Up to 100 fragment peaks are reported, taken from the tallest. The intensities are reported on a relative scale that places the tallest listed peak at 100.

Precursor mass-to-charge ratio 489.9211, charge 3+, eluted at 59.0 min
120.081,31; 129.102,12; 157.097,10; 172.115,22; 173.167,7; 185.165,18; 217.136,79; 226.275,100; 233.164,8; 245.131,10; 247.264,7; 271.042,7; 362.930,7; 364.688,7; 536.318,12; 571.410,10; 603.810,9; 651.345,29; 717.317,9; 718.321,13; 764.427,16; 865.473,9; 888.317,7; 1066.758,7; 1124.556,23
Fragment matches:
- 536.318: y_4
- 651.345: y_5
- 764.427: y_6
- 865.473: y_7
- 1124.556: y_10
- 245.131: b_2
- 129.102: y_1-H2O
- 217.136: a_2
- 157.097: VG internal
- 120.081: immonium F
Assignment: MLVGSDTIDNKFK (prob. 99%)
Matched intensity: 49%
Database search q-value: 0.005
Organism: Chlamydomonas reinhardtii
Order not shown by the fragments: M1-L2, G4-D6, N10-K13

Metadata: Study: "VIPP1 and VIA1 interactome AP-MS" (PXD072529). Organisms in this study: Synechocystis sp. PCC 6803 and Chlamydomonas reinhardtii. Recorded for this sample: extract: co-immunoprecipitation eluate, in-gel trypsin digest. Digestion protease: trypsin. Tandem mass spectra were obtained by HCD.